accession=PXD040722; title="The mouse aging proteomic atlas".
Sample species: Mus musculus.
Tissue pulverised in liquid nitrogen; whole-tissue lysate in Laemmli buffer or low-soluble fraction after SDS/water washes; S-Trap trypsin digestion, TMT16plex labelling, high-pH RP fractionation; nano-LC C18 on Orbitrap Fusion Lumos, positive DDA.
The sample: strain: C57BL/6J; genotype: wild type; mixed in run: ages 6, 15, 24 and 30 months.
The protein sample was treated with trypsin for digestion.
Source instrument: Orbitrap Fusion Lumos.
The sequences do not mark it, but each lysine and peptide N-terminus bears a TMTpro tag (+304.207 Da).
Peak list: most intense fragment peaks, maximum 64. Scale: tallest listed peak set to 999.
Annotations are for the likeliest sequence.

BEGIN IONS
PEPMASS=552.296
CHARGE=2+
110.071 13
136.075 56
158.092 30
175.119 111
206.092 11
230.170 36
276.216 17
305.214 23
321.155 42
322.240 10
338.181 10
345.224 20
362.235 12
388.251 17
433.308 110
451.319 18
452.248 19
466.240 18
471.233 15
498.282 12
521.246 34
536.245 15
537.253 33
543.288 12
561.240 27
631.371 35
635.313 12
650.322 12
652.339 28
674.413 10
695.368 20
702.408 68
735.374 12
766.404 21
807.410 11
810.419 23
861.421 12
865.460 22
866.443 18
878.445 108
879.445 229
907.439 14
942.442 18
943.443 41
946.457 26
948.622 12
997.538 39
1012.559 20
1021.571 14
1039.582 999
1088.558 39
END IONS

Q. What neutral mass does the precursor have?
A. (m/z − 1.00728) × 2 = 1102.577 Da.

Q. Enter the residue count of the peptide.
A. Its length is 7 residues.

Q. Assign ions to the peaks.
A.
175.119 y1
338.181 y2
466.240 y4
652.339 y6
452.248 b1
695.368 b4
766.404 b5
158.092 y1-NH3
321.155 y2-NH3
536.245 y5-NH3
635.313 y6-NH3
631.371 b4-CH4SO
702.408 b5-CH4SO
543.288 p-H2O++
136.075 Y immonium
305.214 cleaved tag

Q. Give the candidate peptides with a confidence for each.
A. M[+15.9949]VSGAYR (very high, 99%)

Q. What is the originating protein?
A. Methylmalonyl-CoA mutase, mitochondrial (Mmut, P16332), residues 580 to 586.

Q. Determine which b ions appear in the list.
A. b1, b4 and b5.

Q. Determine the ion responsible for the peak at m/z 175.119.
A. m/z 175.119 is assigned as y1, that is, the last residue (R), charge 1+.

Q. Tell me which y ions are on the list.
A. y1, y2, y4 and y6.